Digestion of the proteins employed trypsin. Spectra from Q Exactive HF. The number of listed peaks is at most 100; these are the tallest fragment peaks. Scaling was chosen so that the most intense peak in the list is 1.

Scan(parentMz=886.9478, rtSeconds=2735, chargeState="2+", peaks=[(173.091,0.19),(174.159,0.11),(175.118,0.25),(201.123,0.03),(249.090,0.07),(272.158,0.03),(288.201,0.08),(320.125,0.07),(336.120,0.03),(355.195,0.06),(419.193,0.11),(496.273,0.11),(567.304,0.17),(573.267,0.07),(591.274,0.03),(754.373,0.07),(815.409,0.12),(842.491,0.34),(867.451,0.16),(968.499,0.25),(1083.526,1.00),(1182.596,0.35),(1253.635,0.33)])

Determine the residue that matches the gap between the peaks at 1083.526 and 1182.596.
The separation is 99.070, consistent with valine (V) at residue mass 99.068.

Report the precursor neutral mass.
1771.881 Da = 2 × (m/z − 1.00728).

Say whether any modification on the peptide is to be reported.
Yes, the peptide bears oxidation on M5 and deamidation on N8.

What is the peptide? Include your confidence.
TAVTM[Oxidation]AVN[Deamidated]TLSYSELR
Est. probability: 0.90

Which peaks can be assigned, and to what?
173.091 = b2, 175.118 = y1, 201.123 = internal VT, 249.090 = internal TM[Oxidation], 272.158 = b3, 288.201 = y2, 320.125 = internal TM[Oxidation]A, 355.195 = b4-H2O, 419.193 = internal AVTM[Oxidation], 573.267 = b6-H2O, 591.274 = b6, 754.373 = y6, 867.451 = y7, 968.499 = y8, 1083.526 = y9, 1182.596 = y10, 1253.635 = y11

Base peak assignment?
The peak at m/z 1083.526 comes from y9, that is, the last 9 residues (NTLSYSELR), charge 1+.

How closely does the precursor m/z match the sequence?
The m/z should be 886.9404 in theory, so the error is +8.4 ppm.

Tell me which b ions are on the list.
b2, b3 and b6.

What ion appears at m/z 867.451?
Peak at m/z 867.451, assigned y7: the last 7 residues (LSYSELR), charge 1+.